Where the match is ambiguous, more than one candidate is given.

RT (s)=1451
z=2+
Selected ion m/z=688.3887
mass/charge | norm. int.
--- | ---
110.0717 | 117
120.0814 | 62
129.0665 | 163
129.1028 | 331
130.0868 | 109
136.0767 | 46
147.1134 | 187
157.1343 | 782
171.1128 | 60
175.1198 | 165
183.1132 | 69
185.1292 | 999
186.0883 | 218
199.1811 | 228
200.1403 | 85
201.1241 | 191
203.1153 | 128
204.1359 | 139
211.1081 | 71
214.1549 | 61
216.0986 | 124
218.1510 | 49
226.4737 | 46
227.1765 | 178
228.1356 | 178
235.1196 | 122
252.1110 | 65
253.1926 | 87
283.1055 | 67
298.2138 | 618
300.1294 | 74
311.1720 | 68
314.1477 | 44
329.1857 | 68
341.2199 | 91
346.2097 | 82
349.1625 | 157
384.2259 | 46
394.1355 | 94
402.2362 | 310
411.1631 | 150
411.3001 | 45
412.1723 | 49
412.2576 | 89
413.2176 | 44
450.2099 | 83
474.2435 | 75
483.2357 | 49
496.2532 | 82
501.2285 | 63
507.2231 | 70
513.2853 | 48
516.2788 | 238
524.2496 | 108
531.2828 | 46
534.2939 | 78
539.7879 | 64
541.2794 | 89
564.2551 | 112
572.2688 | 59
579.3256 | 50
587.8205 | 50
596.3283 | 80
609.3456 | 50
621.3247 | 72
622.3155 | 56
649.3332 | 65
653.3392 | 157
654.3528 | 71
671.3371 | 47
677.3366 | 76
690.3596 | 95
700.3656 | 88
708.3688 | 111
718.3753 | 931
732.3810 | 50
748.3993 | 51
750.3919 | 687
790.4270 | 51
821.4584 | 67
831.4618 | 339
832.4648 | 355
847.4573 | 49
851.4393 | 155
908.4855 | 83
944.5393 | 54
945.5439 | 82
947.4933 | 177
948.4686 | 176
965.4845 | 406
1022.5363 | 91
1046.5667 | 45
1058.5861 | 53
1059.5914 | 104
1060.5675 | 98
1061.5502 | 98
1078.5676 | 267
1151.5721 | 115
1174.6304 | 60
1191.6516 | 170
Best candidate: AILLNTPHNPTGK
Estimated confidence: high
Modified residues: none
Molecular formula: C61H102N18O18
Calculated monoisotopic mass: 1374.7619 Da
Error: +0.7 ppm
Share of listed intensity explained: 54%
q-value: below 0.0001
Measured neutral mass: 1374.763 Da
Order taken from the database: A1-I2, P10-T11
Peaks accounted for: 185.1292 b2; 157.1343 a2; 750.3919 y7; 298.2138 b3; 965.4845 y9; 129.1028 y1-H2O; 402.2362 y4; 1078.5676 y10; 516.2788 y5; 199.1811 int. IL-CO; 147.1134 y1; 227.1765 int. IL; 228.1356 int. LN; 1191.6516 y11; 653.3392 y6; 349.1625 int. PHN; 851.4393 y8; 204.1359 y2; 216.0986 int. NT; 235.1196 int. PH; 110.0717 Imm-H; 130.0868 y1-NH3; 1061.5502 y10-NH3; 1060.5675 y10-H2O; 341.2199 int. LLN; 200.1403 int. LN-CO; 450.2099 int. NTPH; 596.3283 y11²⁺; 474.2435 y9-H2O²⁺; 311.1720 int. LNT-H2O; 329.1857 int. LNT; 252.1110 int. HN; 539.7879 y10²⁺; 1174.6304 y11-NH3; 587.8205 y11-NH3²⁺; 732.3810 y7-H2O; 384.2259 y4-H2O; 411.3001 b4

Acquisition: Digestion of the proteins employed trypsin. Fragmentation: HCD.